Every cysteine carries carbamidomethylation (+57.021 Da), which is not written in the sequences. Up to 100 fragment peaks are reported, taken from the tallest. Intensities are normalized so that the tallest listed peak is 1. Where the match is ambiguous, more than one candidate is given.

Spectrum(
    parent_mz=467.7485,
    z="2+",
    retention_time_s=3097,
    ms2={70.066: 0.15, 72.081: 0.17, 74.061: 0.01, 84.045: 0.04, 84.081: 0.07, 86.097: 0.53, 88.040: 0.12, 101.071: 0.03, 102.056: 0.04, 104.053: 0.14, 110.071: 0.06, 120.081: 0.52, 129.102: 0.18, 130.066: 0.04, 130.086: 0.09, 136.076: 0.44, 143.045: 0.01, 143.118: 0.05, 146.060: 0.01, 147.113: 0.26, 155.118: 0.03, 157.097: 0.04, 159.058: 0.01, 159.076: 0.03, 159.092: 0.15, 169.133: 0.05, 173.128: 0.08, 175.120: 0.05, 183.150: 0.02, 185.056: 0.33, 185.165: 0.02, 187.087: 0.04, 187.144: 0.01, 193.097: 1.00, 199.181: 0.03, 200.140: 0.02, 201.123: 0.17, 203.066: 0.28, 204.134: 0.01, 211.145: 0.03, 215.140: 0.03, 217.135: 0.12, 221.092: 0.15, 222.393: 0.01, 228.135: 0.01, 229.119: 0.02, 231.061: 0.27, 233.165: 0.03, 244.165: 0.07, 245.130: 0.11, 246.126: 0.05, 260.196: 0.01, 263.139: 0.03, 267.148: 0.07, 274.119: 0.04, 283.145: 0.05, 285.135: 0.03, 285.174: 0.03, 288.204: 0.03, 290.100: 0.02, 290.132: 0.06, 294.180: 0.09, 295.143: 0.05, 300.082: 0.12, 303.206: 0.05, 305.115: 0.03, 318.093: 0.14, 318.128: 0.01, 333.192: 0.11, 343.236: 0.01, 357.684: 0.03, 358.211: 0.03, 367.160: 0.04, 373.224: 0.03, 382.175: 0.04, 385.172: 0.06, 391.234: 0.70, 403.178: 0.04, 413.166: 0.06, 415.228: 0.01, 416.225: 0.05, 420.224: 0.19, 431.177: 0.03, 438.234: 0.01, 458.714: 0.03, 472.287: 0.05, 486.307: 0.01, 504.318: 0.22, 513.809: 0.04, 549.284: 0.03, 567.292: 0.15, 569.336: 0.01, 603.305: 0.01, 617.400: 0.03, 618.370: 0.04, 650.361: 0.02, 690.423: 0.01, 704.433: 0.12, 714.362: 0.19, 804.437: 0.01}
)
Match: DDSIIPFK, 0.99
Modified residues: none
Elemental formula: C43H67N9O14
Theoretical neutral mass: 933.4807 Da
Error: +1.8 ppm
Matched intensity: 43%
Bond coverage: 6 of 7
Protein: Papilin (PSYICH_LOCUS11658, A0A9P0D704)
Measured neutral mass: 933.482 Da
Identified fragments: 70.066 is Imm-P | 84.081 is Imm-K-NH3 | 86.097 is Imm-L/I | 88.040 is a1+ | 120.081 is Imm-F | 129.102 is y1-H2O+ | 130.086 is y1-NH3+ | 147.113 is y1+ | 203.066 is a2+ | 231.061 is b2+ | 290.100 is a3+ | 294.180 is y2+ | 300.082 is b3-H2O+ | 318.093 is b3+ | 358.211 is IPF internal | 373.224 is y3-H2O+ | 391.234 is y3+ | 413.166 is b4-H2O+ | 431.177 is b4+ | 486.307 is y4-H2O+ | 504.318 is y4+ | 617.400 is y5+ | 704.433 is y6+

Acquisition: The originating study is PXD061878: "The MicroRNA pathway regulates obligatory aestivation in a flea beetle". Organism of origin: Psylliodes chrysocephalus. Digestion: trypsin. Which instrument and fragmentation? Q Exactive and HCD.